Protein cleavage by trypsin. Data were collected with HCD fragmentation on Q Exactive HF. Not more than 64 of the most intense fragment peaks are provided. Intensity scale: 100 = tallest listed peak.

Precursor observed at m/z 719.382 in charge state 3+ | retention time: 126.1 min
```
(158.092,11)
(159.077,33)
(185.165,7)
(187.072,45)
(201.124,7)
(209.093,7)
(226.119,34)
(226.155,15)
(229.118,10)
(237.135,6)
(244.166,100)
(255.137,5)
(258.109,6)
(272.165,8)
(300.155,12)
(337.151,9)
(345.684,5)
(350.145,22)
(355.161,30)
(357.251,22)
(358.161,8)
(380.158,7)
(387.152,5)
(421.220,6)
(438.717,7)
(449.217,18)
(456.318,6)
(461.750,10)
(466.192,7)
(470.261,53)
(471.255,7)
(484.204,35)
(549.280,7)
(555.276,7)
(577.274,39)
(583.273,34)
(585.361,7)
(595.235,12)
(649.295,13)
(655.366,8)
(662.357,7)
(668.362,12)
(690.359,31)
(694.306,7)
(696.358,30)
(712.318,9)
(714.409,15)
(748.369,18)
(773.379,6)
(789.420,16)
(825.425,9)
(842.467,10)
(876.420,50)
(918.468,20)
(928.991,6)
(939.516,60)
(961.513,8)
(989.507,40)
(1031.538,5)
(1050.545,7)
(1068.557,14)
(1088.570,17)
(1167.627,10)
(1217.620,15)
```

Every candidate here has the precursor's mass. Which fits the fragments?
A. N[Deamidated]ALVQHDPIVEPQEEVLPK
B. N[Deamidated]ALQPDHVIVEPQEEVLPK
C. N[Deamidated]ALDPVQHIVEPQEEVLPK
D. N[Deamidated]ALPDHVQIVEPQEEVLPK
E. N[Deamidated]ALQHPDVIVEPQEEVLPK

D
b and y ions matched in the spectrum: 18 for A, 18 for B, 18 for C, 20 for D and 18 for E.

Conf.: 0.98
Annotation: {"159.077": "a2+", "187.072": "b2+", "201.124": "internal VE-CO", "226.119": "internal PQ", "226.155": "y2-H2O+", "229.118": "internal VE", "237.135": "internal HV", "244.166": "y2+", "258.109": "internal QE", "300.155": "b3+", "337.151": "internal EPQ-H2O", "350.145": "internal PDH", "355.161": "internal EPQ", "357.251": "y3+", "358.161": "internal EEV", "387.152": "internal QEE", "438.717": "b8++", "449.217": "internal PDHV", "456.318": "y4+", "461.750": "y8-NH3++", "470.261": "y8++", "484.204": "internal EPQE", "577.274": "internal PDHVQ", "583.273": "internal PQEEV", "585.361": "y5+", "649.295": "b6+", "690.359": "internal PDHVQI", "696.358": "internal PQEEVL", "714.409": "y6+", "748.369": "b7+", "842.467": "y7+", "876.420": "b8+", "928.991": "y16++", "939.516": "y8+", "961.513": "a9+", "989.507": "b9+", "1050.545": "y9-H2O+", "1068.557": "y9+", "1088.570": "b10+", "1167.627": "y10+", "1217.620": "b11+"}